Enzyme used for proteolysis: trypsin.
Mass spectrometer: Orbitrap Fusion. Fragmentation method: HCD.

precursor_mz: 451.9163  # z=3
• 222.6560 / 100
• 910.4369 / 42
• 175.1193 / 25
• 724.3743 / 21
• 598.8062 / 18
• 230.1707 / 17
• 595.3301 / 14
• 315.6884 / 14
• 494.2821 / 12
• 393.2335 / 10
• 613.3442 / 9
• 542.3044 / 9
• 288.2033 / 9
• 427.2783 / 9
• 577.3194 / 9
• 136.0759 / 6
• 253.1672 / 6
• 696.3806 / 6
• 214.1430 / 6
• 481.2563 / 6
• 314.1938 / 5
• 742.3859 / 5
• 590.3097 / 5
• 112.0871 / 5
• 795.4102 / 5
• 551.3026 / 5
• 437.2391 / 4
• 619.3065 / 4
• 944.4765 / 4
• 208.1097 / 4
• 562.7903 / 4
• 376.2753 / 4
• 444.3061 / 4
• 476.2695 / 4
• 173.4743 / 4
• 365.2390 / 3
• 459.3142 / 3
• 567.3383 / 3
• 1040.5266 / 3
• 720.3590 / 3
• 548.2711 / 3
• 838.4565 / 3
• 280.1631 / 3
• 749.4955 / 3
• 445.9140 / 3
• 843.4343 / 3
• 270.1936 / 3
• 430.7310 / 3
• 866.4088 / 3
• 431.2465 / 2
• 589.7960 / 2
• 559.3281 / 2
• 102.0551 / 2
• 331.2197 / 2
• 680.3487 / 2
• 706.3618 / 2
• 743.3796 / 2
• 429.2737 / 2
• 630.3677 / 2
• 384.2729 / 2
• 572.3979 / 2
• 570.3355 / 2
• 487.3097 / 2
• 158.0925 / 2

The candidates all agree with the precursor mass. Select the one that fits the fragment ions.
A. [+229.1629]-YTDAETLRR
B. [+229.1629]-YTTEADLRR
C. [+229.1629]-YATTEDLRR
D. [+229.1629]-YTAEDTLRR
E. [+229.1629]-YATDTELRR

B
Matched b and y ions: 11 for A, 16 for B, 10 for C, 10 for D and 9 for E.

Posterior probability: 99%
Marked peaks: 222.6560 (y3++), 910.4369 (b6+), 175.1193 (y1+), 724.3743 (b4+), 230.1707 (intact tag), 595.3301 (b3+), 315.6884 (y5++), 494.2821 (b2+), 393.2335 (b1+), 613.3442 (y5-NH3+), 542.3044 (y4-NH3+), 427.2783 (y3-NH3+), 577.3194 (b3-H2O+), 136.0759 (imm. Y), 696.3806 (a4+), 214.1430 (y3-NH3++), 481.2563 (y8++), 314.1938 (y2-NH3+), 742.3859 (y6-NH3+), 590.3097 (b8++), 112.0871 (imm. R-NH3), 795.4102 (b5+), 944.4765 (y8-NH3+), 444.3061 (y3+), 476.2695 (b2-H2O+), 365.2390 (a1+), 567.3383 (a3+), 445.9140 (precursor-H2O+++), 843.4343 (y7-NH3+), 270.1936 (internal-LR), 430.7310 (y7++), 559.3281 (y4+), 102.0551 (imm. E), 331.2197 (y2+), 706.3618 (b4-H2O+), 630.3677 (y5+), 158.0925 (y1-NH3+)